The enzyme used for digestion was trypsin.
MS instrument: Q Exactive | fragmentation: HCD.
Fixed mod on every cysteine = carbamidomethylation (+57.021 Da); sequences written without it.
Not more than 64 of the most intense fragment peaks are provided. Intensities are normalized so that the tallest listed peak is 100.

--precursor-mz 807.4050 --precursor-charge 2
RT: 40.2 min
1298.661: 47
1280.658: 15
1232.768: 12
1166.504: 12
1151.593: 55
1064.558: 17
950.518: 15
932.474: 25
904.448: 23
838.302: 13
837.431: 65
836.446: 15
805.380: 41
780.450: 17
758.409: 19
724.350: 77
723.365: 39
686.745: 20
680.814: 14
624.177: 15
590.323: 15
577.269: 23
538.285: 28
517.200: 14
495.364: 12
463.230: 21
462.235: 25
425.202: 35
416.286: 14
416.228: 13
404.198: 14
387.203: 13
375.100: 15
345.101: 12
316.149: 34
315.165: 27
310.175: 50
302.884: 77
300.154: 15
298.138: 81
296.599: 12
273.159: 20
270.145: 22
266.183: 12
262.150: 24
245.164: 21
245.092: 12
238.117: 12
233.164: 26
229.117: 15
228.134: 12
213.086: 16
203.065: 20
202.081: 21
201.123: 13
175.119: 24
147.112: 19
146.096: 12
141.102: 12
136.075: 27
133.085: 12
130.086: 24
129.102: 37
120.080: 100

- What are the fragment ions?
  {"147.112": "y1 +K", "310.175": "y2 +Y", "425.202": "y3 +D", "538.285": "y4 +L", "724.350": "y6 +GQ(+0.98)", "837.431": "y7 +I", "950.518": "y8 +L", "1064.558": "y9 +N", "1151.593": "y10 +S", "1298.661": "y11 +F", "203.065": "b2 +DS", "316.149": "b3 +I", "129.102": "y1-18", "130.086": "y1-17", "1280.658": "y11-18", "298.138": "b3-18", "201.123": "SI internal", "202.081": "SN internal", "228.134": "NL internal", "229.117": "LD internal", "300.154": "IGQ(+0.98) internal", "315.165": "SNL internal", "462.235": "IFSN internal", "120.080": "Imm-F", "136.075": "Imm-Y"}

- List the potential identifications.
    DSIFSNLIGQ(+0.98)LDYK - highly likely, 90%